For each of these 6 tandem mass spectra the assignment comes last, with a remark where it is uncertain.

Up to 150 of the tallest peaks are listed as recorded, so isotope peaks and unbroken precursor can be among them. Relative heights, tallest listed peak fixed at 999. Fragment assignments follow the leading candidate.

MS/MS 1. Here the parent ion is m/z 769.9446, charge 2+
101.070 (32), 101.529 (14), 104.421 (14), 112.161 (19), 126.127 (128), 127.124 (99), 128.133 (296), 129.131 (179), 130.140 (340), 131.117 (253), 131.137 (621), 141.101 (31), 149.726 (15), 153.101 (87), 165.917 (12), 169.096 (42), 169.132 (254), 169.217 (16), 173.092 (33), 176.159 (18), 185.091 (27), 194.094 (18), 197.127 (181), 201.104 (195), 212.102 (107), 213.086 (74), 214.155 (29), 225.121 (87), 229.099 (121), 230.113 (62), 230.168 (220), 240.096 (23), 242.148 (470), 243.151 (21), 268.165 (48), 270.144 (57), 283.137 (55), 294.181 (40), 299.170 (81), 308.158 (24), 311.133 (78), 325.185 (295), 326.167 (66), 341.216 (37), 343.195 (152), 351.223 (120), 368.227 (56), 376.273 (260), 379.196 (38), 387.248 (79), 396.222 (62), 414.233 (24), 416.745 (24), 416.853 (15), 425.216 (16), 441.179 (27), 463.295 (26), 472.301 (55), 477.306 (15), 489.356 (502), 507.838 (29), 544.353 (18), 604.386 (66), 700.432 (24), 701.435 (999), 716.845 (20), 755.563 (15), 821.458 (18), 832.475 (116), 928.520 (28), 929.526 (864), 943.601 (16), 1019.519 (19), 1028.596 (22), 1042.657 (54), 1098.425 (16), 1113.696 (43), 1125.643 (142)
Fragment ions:
m/z 376.273: y1
m/z 489.356: y2
m/z 604.386: y3
m/z 701.435: y4
m/z 832.475: y5
m/z 929.526: y6
m/z 1028.596: y7
m/z 1125.643: y8
m/z 242.148: b2
m/z 343.195: b3
m/z 414.233: b4
m/z 225.121: b2-NH3
m/z 325.185: b3-H2O
m/z 326.167: b3-NH3
m/z 396.222: b4-H2O
m/z 214.155: a2
m/z 141.101: internal AP-CO
m/z 169.096: internal AP
m/z 169.132: internal PV-CO
m/z 173.092: internal TA
m/z 185.091: internal PD-CO
m/z 197.127: internal PV
m/z 201.104: internal PM-CO
m/z 212.102: internal QT-H2O
m/z 213.086: internal PD
m/z 229.099: internal PM
m/z 230.113: internal QT
m/z 268.165: internal APV
m/z 270.144: internal TAP
m/z 294.181: internal PVP
m/z 425.216: internal PVPM
m/z 441.179: internal PMPD
m/z 101.070: Q immonium
m/z 230.168: tag ion
m/z 126.127: reporter ion
m/z 127.124: reporter ion
m/z 128.133: reporter ion
m/z 129.131: reporter ion
m/z 130.140: reporter ion
m/z 131.137: reporter ion
m/z 243.151: b2 isotope
Putative IDs:
1) LQTAPVPMPDLK[TMT6plex] | 0.99
Error: +0.4 ppm
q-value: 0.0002
Protein match: Microtubule-associated protein tau (Mapt, P10637)
Species: Mus musculus
Precursor neutral mass: 1537.875 Da
Order not shown by the fragments: L1-Q2

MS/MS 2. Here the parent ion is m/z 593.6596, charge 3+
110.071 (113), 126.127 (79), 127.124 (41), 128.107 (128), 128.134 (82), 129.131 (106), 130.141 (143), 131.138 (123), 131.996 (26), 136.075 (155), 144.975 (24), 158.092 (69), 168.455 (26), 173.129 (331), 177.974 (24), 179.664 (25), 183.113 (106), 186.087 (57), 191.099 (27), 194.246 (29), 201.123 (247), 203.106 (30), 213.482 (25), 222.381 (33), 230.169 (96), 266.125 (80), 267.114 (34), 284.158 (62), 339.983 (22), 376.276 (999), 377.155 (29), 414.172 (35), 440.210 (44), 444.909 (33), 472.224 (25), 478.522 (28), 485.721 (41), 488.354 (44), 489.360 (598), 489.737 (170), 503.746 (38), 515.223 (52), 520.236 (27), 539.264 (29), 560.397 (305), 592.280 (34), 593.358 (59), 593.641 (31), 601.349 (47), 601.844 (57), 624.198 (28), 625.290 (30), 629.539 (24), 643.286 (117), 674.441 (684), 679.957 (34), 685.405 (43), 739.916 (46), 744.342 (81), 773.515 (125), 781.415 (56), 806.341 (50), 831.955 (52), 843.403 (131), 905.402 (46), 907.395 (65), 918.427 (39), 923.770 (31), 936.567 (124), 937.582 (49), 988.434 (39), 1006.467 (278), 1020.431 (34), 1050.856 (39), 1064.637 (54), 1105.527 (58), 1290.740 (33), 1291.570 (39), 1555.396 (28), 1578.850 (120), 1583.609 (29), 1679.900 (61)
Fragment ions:
m/z 376.276: y1
m/z 489.360: y2
m/z 560.397: y3
m/z 674.441: y4
m/z 773.515: y5
m/z 936.567: y6
m/z 1064.637: y7
m/z 601.349: y8^2+
m/z 1578.850: y11
m/z 1679.900: y12
m/z 201.123: b2
m/z 843.403: b7
m/z 1006.467: b8
m/z 1105.527: b9
m/z 781.415: y11-NH3^2+
m/z 183.113: b2-H2O
m/z 284.158: b3-H2O
m/z 173.129: a2
m/z 158.092: internal NA-CO
m/z 186.087: internal NA
m/z 266.125: internal HQ
m/z 515.223: internal TFEH
m/z 110.071: H immonium
m/z 136.075: Y immonium
m/z 230.169: tag ion
m/z 126.127: reporter ion
m/z 127.124: reporter ion
m/z 128.134: reporter ion
m/z 129.131: reporter ion
m/z 130.141: reporter ion
m/z 131.138: reporter ion
Putative IDs:
1) VTTFEHQYVNAIK[TMT6plex] | 0.99
Error: +0.2 ppm
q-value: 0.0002
Protein match: Guanine nucleotide-binding protein subunit alpha-11 (Gna11, P21278)
Species: Mus musculus
Precursor neutral mass: 1777.957 Da
Order not shown by the fragments: T3-E5

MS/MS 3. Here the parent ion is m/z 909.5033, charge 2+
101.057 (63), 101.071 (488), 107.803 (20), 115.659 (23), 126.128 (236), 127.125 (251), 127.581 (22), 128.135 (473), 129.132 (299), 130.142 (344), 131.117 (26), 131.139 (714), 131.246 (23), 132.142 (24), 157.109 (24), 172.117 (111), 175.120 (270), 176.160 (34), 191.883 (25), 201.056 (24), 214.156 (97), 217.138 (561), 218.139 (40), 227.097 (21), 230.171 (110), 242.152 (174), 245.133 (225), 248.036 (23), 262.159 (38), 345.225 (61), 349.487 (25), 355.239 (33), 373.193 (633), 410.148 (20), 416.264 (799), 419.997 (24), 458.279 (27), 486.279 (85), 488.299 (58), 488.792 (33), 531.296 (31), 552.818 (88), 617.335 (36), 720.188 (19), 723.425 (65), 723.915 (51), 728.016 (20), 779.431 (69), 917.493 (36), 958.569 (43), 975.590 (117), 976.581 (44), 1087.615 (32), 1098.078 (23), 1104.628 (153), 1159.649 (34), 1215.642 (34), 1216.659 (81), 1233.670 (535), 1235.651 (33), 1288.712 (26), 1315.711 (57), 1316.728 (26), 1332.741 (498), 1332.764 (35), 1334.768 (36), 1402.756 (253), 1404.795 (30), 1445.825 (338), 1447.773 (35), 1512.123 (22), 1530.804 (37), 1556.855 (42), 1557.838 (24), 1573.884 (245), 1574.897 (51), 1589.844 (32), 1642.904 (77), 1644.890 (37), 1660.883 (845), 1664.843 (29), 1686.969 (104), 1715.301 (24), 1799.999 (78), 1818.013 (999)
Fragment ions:
m/z 175.120: y1
m/z 345.225: y3
m/z 416.264: y4
m/z 531.296: y5
m/z 975.590: y7
m/z 488.299: y7^2+
m/z 1104.628: y8
m/z 552.818: y8^2+
m/z 1233.670: y9
m/z 617.335: y9^2+
m/z 1332.741: y10
m/z 1445.825: y11
m/z 1573.884: y12
m/z 1686.969: y13
m/z 245.133: b2
m/z 373.193: b3
m/z 486.279: b4
m/z 1402.756: b10
m/z 1530.804: b12
m/z 157.109: y1-H2O
m/z 1315.711: y10-NH3
m/z 1556.855: y12-NH3
m/z 217.138: a2
m/z 458.279: a4
m/z 1818.013: p
m/z 214.156: internal LQ-CO
m/z 242.152: internal LQ
m/z 355.239: internal LQL
m/z 101.071: Q immonium
m/z 230.171: tag ion
m/z 126.128: reporter ion
m/z 127.125: reporter ion
m/z 128.135: reporter ion
m/z 129.132: reporter ion
m/z 130.142: reporter ion
m/z 131.139: reporter ion
m/z 132.142: reporter ion isotope
m/z 218.139: a2 isotope
m/z 1574.897: y12 isotope
Putative IDs:
1) MLQLVEESK[TMT6plex]DAGIR | 0.99
Error: +0.0 ppm
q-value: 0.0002
Protein match: Synaptosomal-associated protein 25 (Snap25, P60879)
Species: Mus musculus
Precursor neutral mass: 1816.992 Da
Order not shown by the fragments: S8-K9

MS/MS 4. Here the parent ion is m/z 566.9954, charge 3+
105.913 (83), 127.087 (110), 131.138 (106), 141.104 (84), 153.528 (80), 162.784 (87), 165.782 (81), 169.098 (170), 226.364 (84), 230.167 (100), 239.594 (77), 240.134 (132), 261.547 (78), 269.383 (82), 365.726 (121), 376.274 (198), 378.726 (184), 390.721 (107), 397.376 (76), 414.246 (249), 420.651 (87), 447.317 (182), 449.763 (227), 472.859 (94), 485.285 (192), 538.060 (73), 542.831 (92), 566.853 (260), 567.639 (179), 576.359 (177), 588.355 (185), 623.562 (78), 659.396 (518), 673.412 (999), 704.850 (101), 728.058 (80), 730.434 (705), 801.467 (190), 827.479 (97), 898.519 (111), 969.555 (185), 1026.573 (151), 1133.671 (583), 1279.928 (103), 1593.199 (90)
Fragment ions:
m/z 376.274: y1
m/z 447.317: y2
m/z 576.359: y3
m/z 673.412: y4
m/z 730.434: y5
m/z 801.467: y6
m/z 588.355: b3
m/z 659.396: b4
m/z 378.726: b5^2+
m/z 827.479: b6
m/z 414.246: b6^2+
m/z 898.519: b7
m/z 449.763: b7^2+
m/z 969.555: b8
m/z 485.285: b8^2+
m/z 1026.573: b9
m/z 141.104: internal AP-CO
m/z 169.098: internal AP
m/z 240.134: internal APA
m/z 131.138: reporter ion
Putative IDs:
1) K[TMT6plex]TEAPAAAGPEAK[TMT6plex] | 0.85
2) [TMT6plex]-KTEAPAAAGPEAK[TMT6plex] | 0.10
Too few site-determining ions to place the modification firmly.
Error: -4.4 ppm
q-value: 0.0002
Protein match: Brain acid soluble protein 1 (Basp1, Q91XV3)
Species: Mus musculus
Precursor neutral mass: 1697.964 Da
Order not shown by the fragments: K1-E3

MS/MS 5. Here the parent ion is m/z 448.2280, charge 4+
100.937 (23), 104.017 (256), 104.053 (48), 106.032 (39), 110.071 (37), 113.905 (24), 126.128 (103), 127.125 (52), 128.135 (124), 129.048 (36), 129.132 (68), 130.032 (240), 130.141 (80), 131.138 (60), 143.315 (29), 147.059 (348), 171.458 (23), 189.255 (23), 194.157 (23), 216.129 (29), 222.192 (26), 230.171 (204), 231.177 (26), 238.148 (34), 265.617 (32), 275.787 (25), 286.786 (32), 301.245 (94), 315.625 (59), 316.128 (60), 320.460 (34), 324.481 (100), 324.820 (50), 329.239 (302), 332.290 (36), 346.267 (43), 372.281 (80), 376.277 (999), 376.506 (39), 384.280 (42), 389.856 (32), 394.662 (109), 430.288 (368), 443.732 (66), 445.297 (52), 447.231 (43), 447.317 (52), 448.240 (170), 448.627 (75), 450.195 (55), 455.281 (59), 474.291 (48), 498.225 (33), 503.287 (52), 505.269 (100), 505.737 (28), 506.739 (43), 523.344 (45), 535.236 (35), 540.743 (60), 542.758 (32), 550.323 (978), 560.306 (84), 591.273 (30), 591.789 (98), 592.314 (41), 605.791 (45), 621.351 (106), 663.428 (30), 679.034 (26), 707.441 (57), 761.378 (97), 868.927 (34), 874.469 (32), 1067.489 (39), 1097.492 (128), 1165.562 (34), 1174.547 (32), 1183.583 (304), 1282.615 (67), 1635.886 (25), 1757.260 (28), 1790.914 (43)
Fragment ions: no ion series assigned
Putative IDs: not identified
Precursor neutral mass: 1788.883 Da

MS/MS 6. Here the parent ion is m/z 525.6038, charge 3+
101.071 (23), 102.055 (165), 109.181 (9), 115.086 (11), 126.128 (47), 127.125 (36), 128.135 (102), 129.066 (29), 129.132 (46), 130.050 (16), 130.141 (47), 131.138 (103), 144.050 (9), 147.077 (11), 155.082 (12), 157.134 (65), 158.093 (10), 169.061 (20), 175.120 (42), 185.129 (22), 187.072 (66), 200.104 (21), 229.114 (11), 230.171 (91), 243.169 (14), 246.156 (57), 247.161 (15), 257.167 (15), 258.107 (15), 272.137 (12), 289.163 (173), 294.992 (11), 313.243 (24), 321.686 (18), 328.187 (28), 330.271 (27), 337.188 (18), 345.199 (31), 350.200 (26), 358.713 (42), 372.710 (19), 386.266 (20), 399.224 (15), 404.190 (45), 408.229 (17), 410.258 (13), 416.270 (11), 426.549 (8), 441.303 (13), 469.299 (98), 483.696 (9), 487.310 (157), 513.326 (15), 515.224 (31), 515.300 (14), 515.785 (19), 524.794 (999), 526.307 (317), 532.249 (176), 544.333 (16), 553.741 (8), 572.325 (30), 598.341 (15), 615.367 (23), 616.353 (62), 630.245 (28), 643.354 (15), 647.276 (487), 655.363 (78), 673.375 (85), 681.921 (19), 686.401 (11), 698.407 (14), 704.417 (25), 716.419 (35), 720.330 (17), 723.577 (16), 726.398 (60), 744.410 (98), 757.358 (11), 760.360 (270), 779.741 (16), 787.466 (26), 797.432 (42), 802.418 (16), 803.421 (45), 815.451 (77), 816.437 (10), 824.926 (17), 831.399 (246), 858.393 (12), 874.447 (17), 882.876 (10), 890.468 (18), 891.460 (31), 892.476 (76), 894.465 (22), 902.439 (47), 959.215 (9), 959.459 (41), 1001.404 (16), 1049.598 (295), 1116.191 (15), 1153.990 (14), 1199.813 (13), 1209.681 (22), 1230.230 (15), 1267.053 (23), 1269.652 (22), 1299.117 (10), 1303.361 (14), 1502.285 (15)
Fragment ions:
m/z 175.120: y1
m/z 289.163: y2
m/z 404.190: y3
m/z 532.249: y4
m/z 647.276: y5
m/z 760.360: y6
m/z 831.399: y7
m/z 902.439: y8
m/z 959.459: y9
m/z 487.310: b2
m/z 616.353: b3
m/z 673.375: b4
m/z 337.188: b4^2+
m/z 744.410: b5
m/z 372.710: b5^2+
m/z 815.451: b6
m/z 408.229: b6^2+
m/z 158.093: y1-NH3
m/z 272.137: y2-NH3
m/z 515.224: y4-NH3
m/z 630.245: y5-NH3
m/z 469.299: b2-H2O
m/z 598.341: b3-H2O
m/z 655.363: b4-H2O
m/z 328.187: b4-H2O^2+
m/z 726.398: b5-H2O
m/z 797.432: b6-H2O
m/z 399.224: b6-H2O^2+
m/z 102.055: a1
m/z 716.419: a5
m/z 129.066: internal GA
m/z 157.134: internal AL-CO
m/z 169.061: internal EG-H2O
m/z 185.129: internal AL
m/z 187.072: internal EG
m/z 200.104: internal GAA
m/z 258.107: internal EGA
m/z 544.333: internal K[TMT6plex]EG
m/z 615.367: internal K[TMT6plex]EGA
m/z 101.071: Q immonium
m/z 230.171: tag ion
m/z 126.128: reporter ion
m/z 127.125: reporter ion
m/z 128.135: reporter ion
m/z 129.132: reporter ion
m/z 130.141: reporter ion
m/z 131.138: reporter ion
Putative IDs:
1) EK[TMT6plex]EGAALDQDNR | 0.99
Error: -0.2 ppm
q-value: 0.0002
Protein match: Microtubule-associated protein 1A (Map1a, Q9QYR6)
Species: Mus musculus
Precursor neutral mass: 1573.790 Da
Order not shown by the fragments: E1-K2

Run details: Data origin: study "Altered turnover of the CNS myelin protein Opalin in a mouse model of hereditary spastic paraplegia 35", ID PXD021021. Organism: Mus musculus. Proteins were subjected to digestion with trypsin. MS instrument: LTQ Orbitrap Velos. Processing: isotope clusters collapsed and converted to charge 1; other peaks left as measured.